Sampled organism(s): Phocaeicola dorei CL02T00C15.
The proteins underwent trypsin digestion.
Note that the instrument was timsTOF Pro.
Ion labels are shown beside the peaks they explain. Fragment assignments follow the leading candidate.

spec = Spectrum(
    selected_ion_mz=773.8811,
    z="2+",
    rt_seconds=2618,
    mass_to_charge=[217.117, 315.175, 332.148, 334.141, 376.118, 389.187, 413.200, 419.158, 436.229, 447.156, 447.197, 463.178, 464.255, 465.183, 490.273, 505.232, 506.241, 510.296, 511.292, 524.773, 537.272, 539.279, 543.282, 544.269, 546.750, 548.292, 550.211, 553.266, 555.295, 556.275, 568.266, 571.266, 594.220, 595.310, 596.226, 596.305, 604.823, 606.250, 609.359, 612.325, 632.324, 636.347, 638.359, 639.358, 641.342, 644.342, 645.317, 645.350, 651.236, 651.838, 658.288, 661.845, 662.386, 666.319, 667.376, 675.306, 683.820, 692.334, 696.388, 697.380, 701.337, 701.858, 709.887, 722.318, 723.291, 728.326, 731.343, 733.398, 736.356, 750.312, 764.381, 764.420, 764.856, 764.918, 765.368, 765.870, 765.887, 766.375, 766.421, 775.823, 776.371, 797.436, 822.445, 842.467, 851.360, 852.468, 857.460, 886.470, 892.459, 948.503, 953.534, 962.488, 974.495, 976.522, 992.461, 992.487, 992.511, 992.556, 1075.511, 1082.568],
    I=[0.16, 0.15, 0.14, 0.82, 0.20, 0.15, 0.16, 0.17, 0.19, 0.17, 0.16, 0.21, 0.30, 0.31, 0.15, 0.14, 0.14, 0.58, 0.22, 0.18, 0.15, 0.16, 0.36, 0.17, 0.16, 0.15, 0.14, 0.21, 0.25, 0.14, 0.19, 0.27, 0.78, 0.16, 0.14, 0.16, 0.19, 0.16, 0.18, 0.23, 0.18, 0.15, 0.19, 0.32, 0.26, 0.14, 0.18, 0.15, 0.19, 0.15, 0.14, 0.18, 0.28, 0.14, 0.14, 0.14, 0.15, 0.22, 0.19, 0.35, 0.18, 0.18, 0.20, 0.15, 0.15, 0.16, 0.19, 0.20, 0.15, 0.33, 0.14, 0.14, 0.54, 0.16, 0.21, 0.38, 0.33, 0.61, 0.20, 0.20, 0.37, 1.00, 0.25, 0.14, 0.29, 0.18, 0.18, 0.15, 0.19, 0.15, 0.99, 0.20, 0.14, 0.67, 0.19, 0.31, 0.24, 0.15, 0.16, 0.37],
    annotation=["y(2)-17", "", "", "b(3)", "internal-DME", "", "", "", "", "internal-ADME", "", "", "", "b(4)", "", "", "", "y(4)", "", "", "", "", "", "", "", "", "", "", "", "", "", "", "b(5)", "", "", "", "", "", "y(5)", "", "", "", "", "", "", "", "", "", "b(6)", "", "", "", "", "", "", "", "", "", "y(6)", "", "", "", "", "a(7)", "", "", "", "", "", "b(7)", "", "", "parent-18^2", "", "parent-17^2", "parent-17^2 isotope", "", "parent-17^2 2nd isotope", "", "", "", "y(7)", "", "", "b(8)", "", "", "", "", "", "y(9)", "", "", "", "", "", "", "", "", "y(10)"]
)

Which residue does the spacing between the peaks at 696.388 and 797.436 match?
Here the gap is 101.048, a match for threonine (T) with its residue mass of 101.048.

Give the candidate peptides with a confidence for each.
- FADMEGVTSVYISK 99%

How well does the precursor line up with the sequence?
The deviation from the calculated m/z of 773.8765 is +5.9 ppm.

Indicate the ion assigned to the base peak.
m/z: 797.436 | Ion: y(7) | Description: the last 7 residues (TSVYISK), charge 1+

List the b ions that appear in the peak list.
b3, b4, b5, b6, b7 and b8.

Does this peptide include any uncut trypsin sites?
None present.